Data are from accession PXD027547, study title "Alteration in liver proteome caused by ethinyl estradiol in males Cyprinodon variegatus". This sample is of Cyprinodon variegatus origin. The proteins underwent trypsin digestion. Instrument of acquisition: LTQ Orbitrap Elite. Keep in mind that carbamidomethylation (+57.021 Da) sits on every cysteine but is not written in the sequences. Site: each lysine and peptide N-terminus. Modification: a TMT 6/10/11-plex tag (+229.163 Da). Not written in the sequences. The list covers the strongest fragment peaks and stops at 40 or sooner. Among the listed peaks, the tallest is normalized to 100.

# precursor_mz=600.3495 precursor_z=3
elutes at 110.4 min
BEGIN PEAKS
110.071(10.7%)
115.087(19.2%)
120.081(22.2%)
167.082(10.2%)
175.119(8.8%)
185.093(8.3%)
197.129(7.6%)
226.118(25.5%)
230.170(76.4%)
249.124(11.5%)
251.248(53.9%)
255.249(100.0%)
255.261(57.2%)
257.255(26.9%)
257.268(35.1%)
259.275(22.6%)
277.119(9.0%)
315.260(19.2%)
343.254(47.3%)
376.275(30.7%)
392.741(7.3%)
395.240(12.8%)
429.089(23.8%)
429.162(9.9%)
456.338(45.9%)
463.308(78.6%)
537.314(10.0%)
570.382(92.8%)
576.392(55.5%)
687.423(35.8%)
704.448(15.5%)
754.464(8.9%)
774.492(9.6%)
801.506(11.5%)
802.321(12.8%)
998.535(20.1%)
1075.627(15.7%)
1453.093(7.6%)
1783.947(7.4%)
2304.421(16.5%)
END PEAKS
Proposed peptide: IINPSEDPQLSK (prob. 99%)
Monoisotopic mass: 1798.0242 Da | Precursor error: +1.4 ppm | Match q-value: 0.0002 | Protein: 2-oxoisovalerate dehydrogenase subunit alpha (A0A3Q2FDY7) | Taxon: Cyprinodon variegatus | Precursor neutral mass: 1798.027 Da
Fragment annotation:
BEGIN PEAKS
110.071(10.7%) [unknown]
115.087(19.2%) [unknown]
120.081(22.2%) [unknown]
167.082(10.2%) [int PS-H2O]
175.119(8.8%) [unknown]
185.093(8.3%) [int PS]
197.129(7.6%) [unknown]
226.118(25.5%) [int PQ]
230.170(76.4%) [cleaved tag]
249.124(11.5%) [unknown]
251.248(53.9%) [unknown]
255.249(100.0%) [unknown]
255.261(57.2%) [unknown]
257.255(26.9%) [unknown]
257.268(35.1%) [unknown]
259.275(22.6%) [unknown]
277.119(9.0%) [unknown]
315.260(19.2%) [a1]
343.254(47.3%) [b1]
376.275(30.7%) [y1]
392.741(7.3%) [y5-NH3²⁺]
395.240(12.8%) [unknown]
429.089(23.8%) [unknown]
429.162(9.9%) [int PSED]
456.338(45.9%) [b2]
463.308(78.6%) [y2]
537.314(10.0%) [unknown]
570.382(92.8%) [b3]
576.392(55.5%) [y3]
687.423(35.8%) [y4-NH3]
704.448(15.5%) [y4]
754.464(8.9%) [b5]
774.492(9.6%) [unknown]
801.506(11.5%) [y5]
802.321(12.8%) [unknown]
998.535(20.1%) [b7]
1075.627(15.7%) [unknown]
1453.093(7.6%) [unknown]
1783.947(7.4%) [unknown]
2304.421(16.5%) [unknown]
END PEAKS